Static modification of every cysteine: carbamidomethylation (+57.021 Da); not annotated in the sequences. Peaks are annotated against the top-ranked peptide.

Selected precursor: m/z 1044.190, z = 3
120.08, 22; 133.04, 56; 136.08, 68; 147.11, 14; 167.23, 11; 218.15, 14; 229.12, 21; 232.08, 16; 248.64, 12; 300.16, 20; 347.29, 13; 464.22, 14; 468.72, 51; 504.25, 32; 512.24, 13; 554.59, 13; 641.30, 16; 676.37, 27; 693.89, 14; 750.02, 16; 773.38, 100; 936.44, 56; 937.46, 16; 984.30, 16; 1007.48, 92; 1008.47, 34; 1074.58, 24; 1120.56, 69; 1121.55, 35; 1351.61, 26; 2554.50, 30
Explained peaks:
147.11	y1
218.15	y2
464.22	y4
676.37	y6
1074.58	y10
773.38	b7
936.44	b8
468.72	b8^2
1007.48	b9
504.25	b9^2
1120.56	b10
229.12	internal VE
232.08	internal CA
300.16	internal AVE
120.08	F immonium
133.04	C(cam) immonium
136.08	Y immonium
Best hit: RVESATEYALCAVEAGTFTGEIVVLDMAK
How sure: 90%
Other candidates: n/a
PTMs: only the fixed ones | Chemical formula: C136H220N34O46S2 | Share of listed intensity explained: 72% | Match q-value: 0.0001

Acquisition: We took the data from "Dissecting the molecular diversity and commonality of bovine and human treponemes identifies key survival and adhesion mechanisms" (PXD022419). Digestion protease: trypsin. Spectra from Q Exactive.